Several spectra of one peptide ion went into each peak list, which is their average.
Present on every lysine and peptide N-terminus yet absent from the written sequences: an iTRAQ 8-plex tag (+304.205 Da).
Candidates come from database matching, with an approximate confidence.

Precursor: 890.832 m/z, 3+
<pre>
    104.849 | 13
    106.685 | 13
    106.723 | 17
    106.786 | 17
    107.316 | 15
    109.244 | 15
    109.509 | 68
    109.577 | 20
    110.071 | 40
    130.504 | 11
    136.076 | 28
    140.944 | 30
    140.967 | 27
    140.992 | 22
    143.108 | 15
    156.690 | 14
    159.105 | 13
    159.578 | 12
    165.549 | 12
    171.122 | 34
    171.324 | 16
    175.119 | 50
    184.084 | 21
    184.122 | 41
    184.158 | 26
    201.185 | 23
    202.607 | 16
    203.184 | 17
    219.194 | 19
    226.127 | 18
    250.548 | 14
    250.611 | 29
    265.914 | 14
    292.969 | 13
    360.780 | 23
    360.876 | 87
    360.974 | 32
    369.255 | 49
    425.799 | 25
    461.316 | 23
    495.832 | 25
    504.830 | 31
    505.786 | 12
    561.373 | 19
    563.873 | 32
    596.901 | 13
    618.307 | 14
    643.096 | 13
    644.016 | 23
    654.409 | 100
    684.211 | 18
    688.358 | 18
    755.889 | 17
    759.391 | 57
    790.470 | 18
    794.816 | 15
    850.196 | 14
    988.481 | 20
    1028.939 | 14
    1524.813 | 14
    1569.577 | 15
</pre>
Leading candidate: KLASLADLYVNDAFGTAHR (99%)
Bond coverage: 11 of 18; Residues the ladder does not order: L8-V10, N11-D12, F14-H18
Ion assignments: b7 2+ at 654.409 | y7 at 759.391 | y1 at 175.119 | b1 2+ at 369.255 | imm(H) at 110.071 | b4 2+ at 504.830 | imm(Y) at 136.076 | b4-H2O 2+ at 495.832 | b2 2+ at 425.799 | b3 2+ at 461.316 | y9 at 988.481 | b5 2+ at 561.373 | y6 at 688.358 | b6 2+ at 596.901

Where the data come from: The sample under study is from Arabidopsis thaliana. Note that fragmentation was by HCD.